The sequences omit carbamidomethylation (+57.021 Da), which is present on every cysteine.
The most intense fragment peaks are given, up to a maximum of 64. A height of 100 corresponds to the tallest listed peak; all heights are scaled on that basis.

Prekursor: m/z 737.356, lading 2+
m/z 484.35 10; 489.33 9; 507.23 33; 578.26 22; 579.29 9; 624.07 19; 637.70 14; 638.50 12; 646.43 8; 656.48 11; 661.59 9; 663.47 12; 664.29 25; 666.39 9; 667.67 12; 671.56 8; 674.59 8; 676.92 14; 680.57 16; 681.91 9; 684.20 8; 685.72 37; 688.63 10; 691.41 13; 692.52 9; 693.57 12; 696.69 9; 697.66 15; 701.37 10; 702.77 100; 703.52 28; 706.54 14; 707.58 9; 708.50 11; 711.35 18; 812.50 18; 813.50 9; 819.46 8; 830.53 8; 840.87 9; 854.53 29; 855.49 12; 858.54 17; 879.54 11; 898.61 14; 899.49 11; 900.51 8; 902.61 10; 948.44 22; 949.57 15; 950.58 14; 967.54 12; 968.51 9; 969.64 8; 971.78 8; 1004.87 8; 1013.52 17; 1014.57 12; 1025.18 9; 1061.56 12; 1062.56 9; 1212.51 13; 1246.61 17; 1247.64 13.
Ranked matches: {"NIGQIEQLAGCDR": "confident"}
Modified residues: only the fixed ones | Formula: C59H100N20O22S | Explained intensity: 22% | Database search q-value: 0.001 | From protein: Transaldolase (tal, Q88KX1) | Taxon: Pseudomonas putida | Measured neutral mass: 1472.697 Da
Peak labels: y4 (507.23), y5 (578.26), y5 isotope (579.29), y12-H2O++ (671.56), y12++ (680.57), y6 (691.41), y7 (819.46), y8 (948.44), b9 (967.54), b9 isotope (968.51), y9 (1061.56), y9 isotope (1062.56), y11 (1246.61), y11 isotope (1247.64)

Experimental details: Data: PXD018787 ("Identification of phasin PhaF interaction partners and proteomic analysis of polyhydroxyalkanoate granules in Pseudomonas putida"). This one is from Pseudomonas putida KT2440. The sample: strain: KT2440; material: PHA granules; medium: M63 nitrogen-limited minimal medium with 15 mM sodium octanoate; time: 24 hours; extract: sucrose gradient granule isolation. Proteolysis: trypsin. Run on LTQ Orbitrap Velos, fragmented with CID. Fragment masses are of low resolution, good to about 0.5 m/z.